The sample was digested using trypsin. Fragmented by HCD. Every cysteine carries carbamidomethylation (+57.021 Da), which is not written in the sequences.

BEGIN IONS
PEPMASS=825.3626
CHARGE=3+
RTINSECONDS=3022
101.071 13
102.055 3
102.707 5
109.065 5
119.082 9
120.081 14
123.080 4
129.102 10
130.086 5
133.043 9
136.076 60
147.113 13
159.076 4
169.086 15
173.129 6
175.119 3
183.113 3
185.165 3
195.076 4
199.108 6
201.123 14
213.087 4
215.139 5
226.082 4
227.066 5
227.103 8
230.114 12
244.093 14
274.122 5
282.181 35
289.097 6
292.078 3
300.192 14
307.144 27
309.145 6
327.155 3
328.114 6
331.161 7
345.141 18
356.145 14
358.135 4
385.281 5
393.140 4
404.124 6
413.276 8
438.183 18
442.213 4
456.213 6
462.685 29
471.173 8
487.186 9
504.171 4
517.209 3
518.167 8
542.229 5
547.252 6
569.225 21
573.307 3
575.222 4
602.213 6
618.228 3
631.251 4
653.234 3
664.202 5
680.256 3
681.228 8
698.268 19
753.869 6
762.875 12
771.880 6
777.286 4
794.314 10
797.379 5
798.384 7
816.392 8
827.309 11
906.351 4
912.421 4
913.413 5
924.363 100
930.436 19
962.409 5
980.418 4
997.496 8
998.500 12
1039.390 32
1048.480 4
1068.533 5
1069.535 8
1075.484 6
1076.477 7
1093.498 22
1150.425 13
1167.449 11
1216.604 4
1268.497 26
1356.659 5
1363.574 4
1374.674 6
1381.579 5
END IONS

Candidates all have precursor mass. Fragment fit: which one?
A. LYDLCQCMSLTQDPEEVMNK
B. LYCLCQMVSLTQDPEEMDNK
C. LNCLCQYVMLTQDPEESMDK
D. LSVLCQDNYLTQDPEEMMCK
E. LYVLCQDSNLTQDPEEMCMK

Candidate D.

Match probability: 0.99
Fragment assignments:
924.363 → y7
136.076 → immonium Y
282.181 → b3-H2O
1039.390 → y8
462.685 → y7(2+)
307.144 → y2
1268.497 → y10
1093.498 → b9
569.225 → y4
930.436 → b8
698.268 → y5
345.141 → internal TQD
438.183 → y3
201.123 → b2
356.145 → internal PEE
300.192 → b3
244.093 → internal QD
147.113 → y1
1150.425 → y9-NH3
101.071 → immonium Q
230.114 → internal TQ
827.309 → y6
1167.449 → y9
129.102 → y1-H2O
487.186 → internal PEEM
133.043 → immonium C(cam)
518.167 → internal CQDN
227.103 → internal PE
471.173 → internal DPEE
413.276 → b4
816.392 → b7
798.384 → b7-H2O
1076.477 → b9-NH3
199.108 → internal PE-CO
1075.484 → b9-H2O
289.097 → internal CQ
173.129 → a2
404.124 → internal CQD
1381.579 → y11
913.413 → b8-NH3
274.122 → internal LC
385.281 → a4
130.086 → y1-NH3
215.139 → internal LT
393.140 → internal DNY
213.087 → internal DP
906.351 → y7-H2O
912.421 → b8-H2O
358.135 → internal QDN
575.222 → y9-H2O(2+)
1363.574 → y11-H2O
618.228 → internal PEEMM
680.256 → y5-H2O
517.209 → internal LCQD
102.055 → immonium E
292.078 → internal MC
573.307 → b5
183.113 → b2-H2O